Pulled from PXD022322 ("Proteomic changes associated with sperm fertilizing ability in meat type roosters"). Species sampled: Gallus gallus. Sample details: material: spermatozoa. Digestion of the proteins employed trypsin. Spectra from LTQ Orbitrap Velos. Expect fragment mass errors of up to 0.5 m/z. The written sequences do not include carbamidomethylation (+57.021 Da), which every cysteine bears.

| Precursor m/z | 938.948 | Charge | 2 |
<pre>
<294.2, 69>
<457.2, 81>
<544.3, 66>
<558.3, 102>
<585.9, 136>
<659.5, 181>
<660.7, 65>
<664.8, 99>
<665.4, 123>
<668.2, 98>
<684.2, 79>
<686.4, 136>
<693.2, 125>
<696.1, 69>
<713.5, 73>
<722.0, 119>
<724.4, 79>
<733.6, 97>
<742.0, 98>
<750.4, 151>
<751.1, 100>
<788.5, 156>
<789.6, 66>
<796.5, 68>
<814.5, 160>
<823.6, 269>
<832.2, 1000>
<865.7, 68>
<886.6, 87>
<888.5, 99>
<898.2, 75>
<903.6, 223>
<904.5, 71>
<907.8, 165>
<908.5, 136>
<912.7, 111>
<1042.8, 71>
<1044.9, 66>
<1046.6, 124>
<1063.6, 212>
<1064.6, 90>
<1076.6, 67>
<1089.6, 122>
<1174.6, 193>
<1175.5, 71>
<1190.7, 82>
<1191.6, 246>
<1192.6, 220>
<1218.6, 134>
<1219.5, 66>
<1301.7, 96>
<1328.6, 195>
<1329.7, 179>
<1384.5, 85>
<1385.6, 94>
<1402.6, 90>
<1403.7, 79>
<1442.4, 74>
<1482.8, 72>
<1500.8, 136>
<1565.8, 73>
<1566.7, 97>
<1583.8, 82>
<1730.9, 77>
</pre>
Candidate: TLYGNHQQFETTYFK, 99%
PTMs: none
Molecular formula: C87H121N21O26
Share of listed intensity explained: 59%
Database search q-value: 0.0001
Organism: Gallus gallus
Order taken from the database: Q8-F9
Fragment assignments:
* 294.2 = y2
* 457.2 = y3
* 558.3 = y4
* 659.5 = y5
* 788.5 = y6
* 1063.6 = y8
* 1191.6 = y9
* 1328.6 = y10
* 722.0 = y11^2
* 750.4 = y12^2
* 832.2 = y13^2
* 888.5 = y14^2
* 686.4 = b6
* 814.5 = b7
* 1089.6 = b9
* 1218.6 = b10
* 1583.8 = b13
* 1730.9 = b14
* 1046.6 = y8-NH3
* 1174.6 = y9-NH3
* 1482.8 = y12-NH3
* 796.5 = b7-H2O
* 1301.7 = b11-H2O
* 1565.8 = b13-H2O
* 1566.7 = b13-NH3
* 789.6 = y6 isotope
* 1064.6 = y8 isotope
* 1175.5 = y9-NH3 isotope
* 1192.6 = y9 isotope
* 1219.5 = b10 isotope
* 1329.7 = y10 isotope